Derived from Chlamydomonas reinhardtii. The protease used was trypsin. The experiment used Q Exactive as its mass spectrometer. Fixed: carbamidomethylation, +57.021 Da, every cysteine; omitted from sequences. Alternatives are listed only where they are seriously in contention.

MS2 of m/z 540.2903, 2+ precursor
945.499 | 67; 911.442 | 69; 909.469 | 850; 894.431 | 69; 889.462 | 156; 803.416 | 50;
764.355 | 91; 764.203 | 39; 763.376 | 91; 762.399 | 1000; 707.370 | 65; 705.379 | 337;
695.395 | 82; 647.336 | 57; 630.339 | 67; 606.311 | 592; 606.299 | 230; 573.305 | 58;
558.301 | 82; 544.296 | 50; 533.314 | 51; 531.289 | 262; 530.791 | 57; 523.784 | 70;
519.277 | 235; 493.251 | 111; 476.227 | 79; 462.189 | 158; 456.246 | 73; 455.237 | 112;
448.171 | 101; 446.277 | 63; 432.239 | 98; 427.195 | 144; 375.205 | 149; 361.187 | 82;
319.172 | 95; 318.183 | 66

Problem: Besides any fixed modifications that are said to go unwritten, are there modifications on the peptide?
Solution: No, there is none to report.

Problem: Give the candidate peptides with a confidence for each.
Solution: GLFGVSSLGDK
P(correct): 99%
Close rivals: none

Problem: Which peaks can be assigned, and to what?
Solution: 318.183: b3; 375.205: b4; 432.239: y4; 455.237: y9(2+); 519.277: y5; 531.289: parent-H2O(2+); 606.311: y6; 705.379: y7; 762.399: y8; 909.469: y9

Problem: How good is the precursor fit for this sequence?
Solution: Expected m/z 540.2902; deviation +0.2 ppm.